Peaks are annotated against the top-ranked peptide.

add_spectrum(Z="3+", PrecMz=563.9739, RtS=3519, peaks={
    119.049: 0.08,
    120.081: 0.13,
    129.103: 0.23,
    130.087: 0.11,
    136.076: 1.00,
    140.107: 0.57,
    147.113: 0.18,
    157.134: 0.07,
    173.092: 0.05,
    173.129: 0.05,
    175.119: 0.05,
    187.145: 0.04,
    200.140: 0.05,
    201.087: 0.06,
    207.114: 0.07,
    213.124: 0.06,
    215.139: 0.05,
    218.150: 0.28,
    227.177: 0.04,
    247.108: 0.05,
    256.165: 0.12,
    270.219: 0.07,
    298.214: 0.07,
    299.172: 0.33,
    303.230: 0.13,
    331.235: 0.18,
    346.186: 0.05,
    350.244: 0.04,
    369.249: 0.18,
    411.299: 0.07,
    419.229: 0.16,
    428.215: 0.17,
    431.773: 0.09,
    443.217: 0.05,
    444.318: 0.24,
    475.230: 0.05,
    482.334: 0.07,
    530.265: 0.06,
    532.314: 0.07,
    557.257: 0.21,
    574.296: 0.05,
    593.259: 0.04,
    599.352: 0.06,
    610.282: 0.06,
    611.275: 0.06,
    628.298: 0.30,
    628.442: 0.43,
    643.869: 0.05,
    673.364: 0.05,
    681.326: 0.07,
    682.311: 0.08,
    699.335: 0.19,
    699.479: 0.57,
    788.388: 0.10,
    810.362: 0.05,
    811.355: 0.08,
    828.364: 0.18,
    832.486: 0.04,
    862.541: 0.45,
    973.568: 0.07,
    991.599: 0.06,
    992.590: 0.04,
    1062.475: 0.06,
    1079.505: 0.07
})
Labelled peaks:
- imm(Y), 136.076
- y6, 699.479
- y7, 862.541
- y5, 628.442
- b2, 299.172
- b5, 628.298
- y2, 218.150
- y4, 444.318
- y1-H2O, 129.103
- b4, 557.257
- b6, 699.335
- y3, 331.235
- b7, 828.364
- int. AK(+56.03)L, 369.249
- y1, 147.113
- b3, 428.215
- int. YAK(+56.03), 419.229
- int. AK(+56.03), 256.165
- y1-NH3, 130.087
- y7^2, 431.773
- b6-NH3, 682.311
- b7-NH3, 811.355
- int. AK(+56.03)LL, 482.334
- int. K(+56.03)LL, 411.299
- y8-H2O, 973.568
- b6-H2O, 681.326
- int. K(+56.03)L, 298.214
- int. YAK(+56.03)L, 532.314
- int. K(+56.03)L-CO, 270.219
- int. EA, 201.087
- b9, 1062.475
- b5-H2O, 610.282
- b5-NH3, 611.275
- int. EA-CO, 173.092
- b7-H2O, 810.362
- int. K(+56.03)EE, 443.217
- y2-H2O, 200.140
- y6^2, 350.244
- int. LL, 227.177
Proposed peptides: {"NK(+56.03)EEAAEYAK(+56.03)LLAK": "65%", "anything else": "35%"}
Measured neutral mass: 1688.900 Da

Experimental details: This one is from Homo sapiens. The sample: strain: U2OS; material: cells (histone gel bands from total extract). Proteins were cut into peptides with trypsin. MS/MS on Q Exactive HF, fragmentation by HCD.